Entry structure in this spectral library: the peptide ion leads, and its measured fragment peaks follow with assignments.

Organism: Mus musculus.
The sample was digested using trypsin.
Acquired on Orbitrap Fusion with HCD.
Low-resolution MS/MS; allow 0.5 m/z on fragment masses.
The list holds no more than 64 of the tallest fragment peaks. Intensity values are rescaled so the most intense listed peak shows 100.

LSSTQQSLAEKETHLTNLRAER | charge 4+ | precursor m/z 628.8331
<pre>
MZ: 129.2, intensity: 24
MZ: 136.2, intensity: 40
MZ: 147.2, intensity: 10
MZ: 173.2, intensity: 26, label: a2
MZ: 175.2, intensity: 16, label: y1
MZ: 183.2, intensity: 12, label: b2-H2O
MZ: 201.2, intensity: 22, label: b2
MZ: 234.2, intensity: 10
MZ: 240.2, intensity: 8
MZ: 266.2, intensity: 14, label: y4²⁺
MZ: 270.2, intensity: 6, label: b3-H2O
MZ: 288.3, intensity: 19, label: b3
MZ: 345.3, intensity: 7
MZ: 355.3, intensity: 9
MZ: 362.3, intensity: 6
MZ: 370.5, intensity: 7
MZ: 373.2, intensity: 6
MZ: 390.3, intensity: 7
MZ: 417.4, intensity: 11
MZ: 422.3, intensity: 24
MZ: 423.3, intensity: 8
MZ: 433.3, intensity: 14
MZ: 445.7, intensity: 7
MZ: 494.4, intensity: 7
MZ: 553.4, intensity: 39
MZ: 555.5, intensity: 15, label: y9²⁺
MZ: 562.4, intensity: 17
MZ: 566.6, intensity: 20
MZ: 574.5, intensity: 18
MZ: 594.6, intensity: 17, label: y15³⁺
MZ: 623.6, intensity: 59, label: y16³⁺ or b17³⁺
MZ: 660.5, intensity: 29
MZ: 678.6, intensity: 45
MZ: 679.5, intensity: 28
MZ: 703.1, intensity: 47
MZ: 734.4, intensity: 95, label: y12²⁺
MZ: 742.7, intensity: 45, label: y19³⁺
MZ: 760.1, intensity: 47
MZ: 771.6, intensity: 80
MZ: 772.3, intensity: 42
MZ: 800.5, intensity: 100, label: y21³⁺
MZ: 801.2, intensity: 64
MZ: 834.7, intensity: 39, label: y14²⁺
MZ: 851.2, intensity: 23
MZ: 890.7, intensity: 17
MZ: 891.7, intensity: 26
MZ: 929.6, intensity: 9
MZ: 934.8, intensity: 34, label: y16²⁺
MZ: 935.5, intensity: 14, label: b17²⁺
MZ: 990.7, intensity: 10
MZ: 998.8, intensity: 28, label: y17²⁺
MZ: 999.6, intensity: 13
MZ: 1025.5, intensity: 12
MZ: 1026.5, intensity: 7
MZ: 1027.5, intensity: 5
MZ: 1042.5, intensity: 5
MZ: 1044.7, intensity: 7
MZ: 1062.7, intensity: 7, label: y18²⁺
MZ: 1104.4, intensity: 2
MZ: 1113.8, intensity: 3
MZ: 1138.6, intensity: 3
MZ: 1139.6, intensity: 3
MZ: 1140.5, intensity: 2
MZ: 1198.7, intensity: 2
</pre>
Confidence: 99%

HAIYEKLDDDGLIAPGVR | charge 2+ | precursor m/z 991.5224
<pre>
MZ: 129.1, intensity: 25
MZ: 130.1, intensity: 12
MZ: 159.0, intensity: 12
MZ: 175.1, intensity: 21, label: y1
MZ: 181.1, intensity: 13, label: a2
MZ: 185.2, intensity: 13
MZ: 209.1, intensity: 52, label: b2
MZ: 231.1, intensity: 14
MZ: 240.2, intensity: 14
MZ: 258.1, intensity: 16
MZ: 270.1, intensity: 13
MZ: 288.2, intensity: 11
MZ: 304.2, intensity: 32, label: b3-H2O
MZ: 322.2, intensity: 42, label: b3
MZ: 372.2, intensity: 10
MZ: 428.3, intensity: 33, label: y4
MZ: 459.2, intensity: 10
MZ: 485.3, intensity: 17, label: b4
MZ: 499.4, intensity: 32, label: y5
MZ: 500.4, intensity: 11, label: y5 isotope
MZ: 614.4, intensity: 14, label: b5
MZ: 615.3, intensity: 10
MZ: 656.3, intensity: 12
MZ: 665.6, intensity: 11
MZ: 668.4, intensity: 11
MZ: 706.3, intensity: 17
MZ: 715.0, intensity: 20
MZ: 742.4, intensity: 14, label: b6
MZ: 745.7, intensity: 13
MZ: 772.4, intensity: 30
MZ: 782.5, intensity: 32, label: y8
MZ: 812.5, intensity: 14
MZ: 837.6, intensity: 17, label: b7-H2O
MZ: 877.3, intensity: 19
MZ: 887.4, intensity: 14, label: y16²⁺
MZ: 888.2, intensity: 21
MZ: 897.6, intensity: 20, label: y9
MZ: 959.4, intensity: 57
MZ: 982.8, intensity: 100, label: precursor-H2O²⁺
MZ: 983.7, intensity: 44
MZ: 985.8, intensity: 49
MZ: 1012.6, intensity: 23, label: y10
MZ: 1013.6, intensity: 21
MZ: 1033.7, intensity: 12
MZ: 1040.4, intensity: 13
MZ: 1050.9, intensity: 12
MZ: 1085.6, intensity: 15, label: b9
MZ: 1116.5, intensity: 23
MZ: 1127.5, intensity: 25, label: y11
MZ: 1128.6, intensity: 22, label: y11 isotope
MZ: 1142.6, intensity: 17
MZ: 1183.5, intensity: 18, label: b10-NH3
MZ: 1199.8, intensity: 14
MZ: 1200.6, intensity: 16, label: b10
MZ: 1206.8, intensity: 13
MZ: 1240.7, intensity: 37, label: y12
MZ: 1241.7, intensity: 31, label: y12 isotope
MZ: 1242.7, intensity: 13
MZ: 1252.4, intensity: 11
MZ: 1325.8, intensity: 10
MZ: 1326.7, intensity: 10
MZ: 1328.8, intensity: 10
MZ: 1368.8, intensity: 28, label: y13
MZ: 1369.9, intensity: 13, label: y13 isotope
</pre>
Confidence: 99%

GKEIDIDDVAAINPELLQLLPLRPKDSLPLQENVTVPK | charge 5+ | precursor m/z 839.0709
<pre>
MZ: 129.1, intensity: 29, label: y1-H2O
MZ: 136.0, intensity: 29
MZ: 157.2, intensity: 19
MZ: 173.1, intensity: 13
MZ: 185.1, intensity: 13
MZ: 199.1, intensity: 14
MZ: 201.1, intensity: 15
MZ: 215.2, intensity: 14
MZ: 226.2, intensity: 14, label: y2-H2O
MZ: 227.2, intensity: 22, label: y2-NH3
MZ: 228.1, intensity: 19
MZ: 244.2, intensity: 53, label: y2
MZ: 340.2, intensity: 21
MZ: 341.2, intensity: 12
MZ: 380.2, intensity: 16
MZ: 444.2, intensity: 13
MZ: 451.2, intensity: 13
MZ: 453.3, intensity: 14
MZ: 454.3, intensity: 13
MZ: 479.5, intensity: 22
MZ: 543.4, intensity: 15, label: y5 or b5
MZ: 550.4, intensity: 17
MZ: 563.0, intensity: 38, label: y10²⁺
MZ: 564.2, intensity: 17
MZ: 632.4, intensity: 16
MZ: 651.5, intensity: 14
MZ: 657.4, intensity: 15, label: y6
MZ: 694.4, intensity: 13
MZ: 710.4, intensity: 15
MZ: 737.3, intensity: 26
MZ: 738.5, intensity: 19
MZ: 782.5, intensity: 15
MZ: 786.5, intensity: 15, label: y7
MZ: 795.8, intensity: 15
MZ: 808.5, intensity: 43
MZ: 809.4, intensity: 30
MZ: 879.5, intensity: 28
MZ: 880.6, intensity: 24
MZ: 886.5, intensity: 28, label: b8
MZ: 914.6, intensity: 35, label: y8
MZ: 946.8, intensity: 100, label: y25³⁺
MZ: 947.5, intensity: 58
MZ: 984.9, intensity: 32, label: y26³⁺
MZ: 985.6, intensity: 40, label: b9 or b27³⁺
MZ: 988.6, intensity: 25
MZ: 1016.3, intensity: 84
MZ: 1017.3, intensity: 32
MZ: 1019.2, intensity: 30
MZ: 1056.5, intensity: 34, label: b10
MZ: 1057.6, intensity: 27, label: b10 isotope
MZ: 1072.9, intensity: 47, label: y19²⁺
MZ: 1124.8, intensity: 23, label: y10
MZ: 1127.6, intensity: 64, label: b11
MZ: 1128.6, intensity: 44, label: b11 isotope
MZ: 1129.5, intensity: 49, label: y20²⁺ or b21²⁺
MZ: 1193.0, intensity: 21
MZ: 1193.8, intensity: 37
MZ: 1241.7, intensity: 14
MZ: 1250.0, intensity: 26
MZ: 1251.0, intensity: 20
MZ: 1255.7, intensity: 16
MZ: 1297.9, intensity: 13
MZ: 1298.9, intensity: 14
MZ: 1306.7, intensity: 25, label: y23²⁺ or y12-H2O
</pre>
Confidence: 99%

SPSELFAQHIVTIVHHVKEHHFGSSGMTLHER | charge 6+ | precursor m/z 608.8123
<pre>
MZ: 129.1, intensity: 34
MZ: 157.0, intensity: 100, label: a2 or y1-H2O
MZ: 173.0, intensity: 39
MZ: 175.1, intensity: 35, label: y1
MZ: 185.1, intensity: 81, label: b2
MZ: 189.0, intensity: 41
MZ: 201.1, intensity: 23, label: b4²⁺
MZ: 215.1, intensity: 27
MZ: 217.1, intensity: 60
MZ: 221.2, intensity: 51, label: y3²⁺
MZ: 233.2, intensity: 25
MZ: 296.2, intensity: 20
MZ: 304.1, intensity: 31, label: y2
MZ: 314.2, intensity: 19
MZ: 328.2, intensity: 19, label: y5²⁺
MZ: 330.1, intensity: 19
MZ: 383.0, intensity: 14
MZ: 385.3, intensity: 15
MZ: 441.2, intensity: 80, label: y3
MZ: 442.3, intensity: 31, label: y3 isotope
MZ: 453.8, intensity: 74
MZ: 455.8, intensity: 32
MZ: 498.5, intensity: 33
MZ: 499.4, intensity: 45, label: b9²⁺
MZ: 537.6, intensity: 30
MZ: 554.4, intensity: 53, label: y4
MZ: 556.2, intensity: 29
MZ: 558.9, intensity: 42
MZ: 594.7, intensity: 80
MZ: 597.2, intensity: 32
MZ: 628.2, intensity: 48
MZ: 631.2, intensity: 43
MZ: 655.3, intensity: 49, label: y5
MZ: 663.7, intensity: 47, label: y17³⁺
MZ: 709.6, intensity: 37, label: y18³⁺
MZ: 726.1, intensity: 39
MZ: 748.5, intensity: 46, label: y13²⁺
MZ: 781.4, intensity: 40
MZ: 784.7, intensity: 64
MZ: 785.4, intensity: 51
MZ: 813.3, intensity: 87
MZ: 814.3, intensity: 59
MZ: 846.8, intensity: 37, label: y22³⁺
MZ: 847.4, intensity: 29
MZ: 877.6, intensity: 39
MZ: 884.7, intensity: 33, label: y23³⁺
MZ: 926.7, intensity: 34, label: y16²⁺
MZ: 927.7, intensity: 27
MZ: 930.5, intensity: 39, label: y8
MZ: 931.4, intensity: 27, label: y8 isotope
MZ: 932.6, intensity: 24
MZ: 995.7, intensity: 28
MZ: 1017.5, intensity: 14, label: y9
MZ: 1063.8, intensity: 15, label: y18²⁺
MZ: 1064.5, intensity: 10
MZ: 1074.4, intensity: 31, label: y10
MZ: 1075.5, intensity: 24, label: y10 isotope
MZ: 1076.5, intensity: 10
MZ: 1112.7, intensity: 10
MZ: 1113.6, intensity: 9
MZ: 1146.7, intensity: 9
MZ: 1221.7, intensity: 25, label: y11
MZ: 1222.6, intensity: 16, label: y11 isotope
MZ: 1223.6, intensity: 9
</pre>
Confidence: 98%